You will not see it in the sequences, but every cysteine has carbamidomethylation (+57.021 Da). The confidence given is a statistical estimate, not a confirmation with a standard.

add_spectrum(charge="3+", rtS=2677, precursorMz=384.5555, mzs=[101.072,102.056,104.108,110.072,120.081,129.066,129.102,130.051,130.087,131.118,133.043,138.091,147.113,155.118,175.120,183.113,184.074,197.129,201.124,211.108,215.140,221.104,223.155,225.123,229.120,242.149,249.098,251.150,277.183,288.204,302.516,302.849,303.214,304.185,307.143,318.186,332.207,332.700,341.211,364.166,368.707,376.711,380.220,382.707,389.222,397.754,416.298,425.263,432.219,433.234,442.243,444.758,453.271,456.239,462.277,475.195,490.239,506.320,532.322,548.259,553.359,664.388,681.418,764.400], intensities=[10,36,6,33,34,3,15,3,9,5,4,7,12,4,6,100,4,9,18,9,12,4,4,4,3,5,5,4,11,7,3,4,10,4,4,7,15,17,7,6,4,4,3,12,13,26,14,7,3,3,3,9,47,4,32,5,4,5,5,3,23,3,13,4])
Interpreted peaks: 147.11 y1; 303.21 y2; 416.30 y3; 553.36 y4; 277.18 y4++; 681.42 y5; 341.21 y5++; 397.75 y6++; 462.28 y7++; 229.12 b2; 129.10 y1-H2O; 130.09 y1-NH3; 664.39 y5-NH3; 332.70 y5-NH3++; 453.27 y7-H2O++; 211.11 b2-H2O; 102.06 a1; 201.12 a2; 223.16 int(HI-CO); 242.15 int(LQ); 251.15 int(HI); 101.07 immonium Q; 110.07 immonium H
Assignment: EVELQHIRK
Posterior probability: 0.95
Modified residues: none
Calculated monoisotopic mass: 1150.6459 Da
Neutral mass: 1150.645 Da
Order not shown by the fragments: E1-V2

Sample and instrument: Origin (species): Homo sapiens. Tandem mass spectra were obtained by HCD.